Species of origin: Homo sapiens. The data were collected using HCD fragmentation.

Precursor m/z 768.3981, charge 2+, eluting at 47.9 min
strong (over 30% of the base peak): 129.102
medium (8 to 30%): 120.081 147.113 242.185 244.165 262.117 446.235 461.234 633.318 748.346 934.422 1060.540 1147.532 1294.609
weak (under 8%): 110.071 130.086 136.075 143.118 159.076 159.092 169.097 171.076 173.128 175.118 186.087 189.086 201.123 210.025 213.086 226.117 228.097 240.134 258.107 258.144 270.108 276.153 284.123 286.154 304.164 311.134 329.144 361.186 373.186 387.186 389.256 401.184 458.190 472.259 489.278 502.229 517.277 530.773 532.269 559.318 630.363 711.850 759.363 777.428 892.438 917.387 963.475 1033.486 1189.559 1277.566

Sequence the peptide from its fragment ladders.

Precursor m/z 768.3981 at 2+ works out to 1534.782 Da neutral mass.

y ions, from the C-terminus, starting at water plus a proton (19.018):
y1 147.113: +128.095 = K
y2 276.153: +129.040 = E
y4 461.234: +185.081 = perhaps A + N, or G + Q (order unknown)
y5 532.269: +71.035 = A
y6 633.318: +101.049 = T
y7 748.346: +115.028 = D
y8 934.422: +186.076 = W
y9 1033.486: +99.064 = V
y10 1147.532: +114.046 = N
y11 1294.609: +147.077 = F
Spacing between the final y ion and MH+: 241.18 = perhaps K + L/I (order unknown)

b series, reading in from the N-terminus, initial value a proton (1.007):
b2 242.185: +241.178 = perhaps K + L/I (order unknown)
b3 389.256: +147.071 = F

Putting the steps together: <241.178>FNVWDTA<185.081>EK. This is not a full sequence.

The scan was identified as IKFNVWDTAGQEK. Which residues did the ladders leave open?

241.178: IK, 241.179 by calculation
185.081: GQ, 185.080 by calculation
Total: 1534.778 Da calculated, 1534.782 Da from the precursor.

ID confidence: 99%
What each peak is: 147.113: y1 | 276.153: y2 | 461.234: y4 | 532.269: y5 | 633.318: y6 | 748.346: y7 | 934.422: y8 | 1033.486: y9 | 1147.532: y10 | 1294.609: y11 | 711.850: y12^2+ | 242.185: b2 | 389.256: b3 | 129.102: y1-H2O | 130.086: y1-NH3 | 258.144: y2-H2O | 387.186: y3-NH3 | 917.387: y8-NH3 | 1277.566: y11-NH3 | 361.186: int(FNV) | 489.278: int(KFNV) | 502.229: int(VWDT) | 120.081: immonium F | 159.092: immonium W